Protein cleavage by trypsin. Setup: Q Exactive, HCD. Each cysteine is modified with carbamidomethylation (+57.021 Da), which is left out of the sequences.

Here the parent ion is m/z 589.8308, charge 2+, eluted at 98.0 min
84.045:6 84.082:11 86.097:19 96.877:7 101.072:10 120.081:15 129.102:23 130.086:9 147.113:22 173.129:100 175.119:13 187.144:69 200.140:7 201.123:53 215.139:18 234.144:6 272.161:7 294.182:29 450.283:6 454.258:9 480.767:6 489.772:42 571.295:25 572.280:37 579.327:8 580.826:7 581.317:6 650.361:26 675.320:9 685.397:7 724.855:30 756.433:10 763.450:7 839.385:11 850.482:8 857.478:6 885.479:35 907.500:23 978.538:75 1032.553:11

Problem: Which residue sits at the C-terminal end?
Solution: Arginine, R.

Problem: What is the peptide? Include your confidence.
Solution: TVAGSIAEFKR
Reliability: near certain

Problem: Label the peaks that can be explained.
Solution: 84.045 is E-18 immonium, 84.082 is K-17 immonium, 86.097 is L/I immonium, 120.081 is F immonium, 173.129 is a2, 175.119 is y1, 201.123 is b2, 272.161 is b3, 450.283 is y3, 454.258 is y8^2, 480.767 is y9-18^2, 489.772 is y9^2, 579.327 is y4, 580.826 is precursor-18^2, 581.317 is precursor-17^2, 650.361 is y5, 763.450 is y6, 850.482 is y7, 907.500 is y8, 978.538 is y9

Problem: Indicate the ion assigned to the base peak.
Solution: The peak at m/z 173.129 is assigned to a2, which represents the first 2 residues (TV), charge 1+, minus CO.

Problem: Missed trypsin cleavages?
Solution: 1; cleavage was missed after K10.

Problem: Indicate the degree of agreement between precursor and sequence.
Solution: From the calculated m/z, 589.8300, an error of +1.3 ppm follows.